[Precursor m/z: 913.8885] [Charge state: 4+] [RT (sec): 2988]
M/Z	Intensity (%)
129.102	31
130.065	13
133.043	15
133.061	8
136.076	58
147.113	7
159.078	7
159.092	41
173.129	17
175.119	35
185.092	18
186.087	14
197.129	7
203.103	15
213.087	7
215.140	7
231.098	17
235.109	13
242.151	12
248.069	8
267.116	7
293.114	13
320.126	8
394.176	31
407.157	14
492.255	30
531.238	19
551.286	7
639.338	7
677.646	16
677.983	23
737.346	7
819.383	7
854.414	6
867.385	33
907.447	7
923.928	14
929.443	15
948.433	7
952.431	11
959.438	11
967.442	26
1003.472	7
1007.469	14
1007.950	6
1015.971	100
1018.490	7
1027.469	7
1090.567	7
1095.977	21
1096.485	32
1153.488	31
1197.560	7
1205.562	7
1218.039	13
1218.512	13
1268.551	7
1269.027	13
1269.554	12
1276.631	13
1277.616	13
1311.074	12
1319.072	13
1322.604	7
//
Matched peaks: 147.11 is y1; 394.18 is y3; 531.24 is y4; 1197.56 is y9; 737.35 is y11²⁺; 867.39 is y13²⁺; 923.93 is y14²⁺; 967.44 is y15²⁺; 1015.97 is y16²⁺; 677.65 is y16³⁺; 1095.98 is y17²⁺; 1153.49 is y18²⁺; 1218.04 is y19²⁺; 1268.55 is y20²⁺; 1319.07 is y21²⁺; 320.13 is b3; 407.16 is b4; 129.10 is y1-H2O; 1007.47 is y16-NH3²⁺; 185.09 is int(PS); 186.09 is int(GQ); 203.10 is int(TT); 213.09 is int(ET-H2O); 231.10 is int(ET); 235.11 is int(FS); 248.07 is int(SC(+57.02)); 293.11 is int(YE); 133.04 is C(cam) immonium; 136.08 is Y immonium; 677.98 is y16³⁺ 13C; 1096.49 is y17²⁺ 13C
Best match: GDFSGQMYETTEDC(+57.02)PSIMEQ(+0.98)FHMREIHSC(+57.02)K via the M+1 peak [probable, 90%]
PTMs: carbamidomethylation on C14, deamidation on Q20 and carbamidomethylation on C29 | Chemical formula: C152H227N41O54S5 | Theoretical neutral mass: 3650.4881 Da | Organism: Homo sapiens | Stretches of unproven order: G1-F3, G5-E9, M18-E19, Q20-F21, H22-I26, S28-C29

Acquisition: organism=Homo sapiens. Experimental condition: material: lens fiber cells; extract: urea-insoluble fraction; lens region: inner nucleus. Enzyme used for proteolysis: trypsin. Mass spectrometer Q Exactive, fragmentation HCD.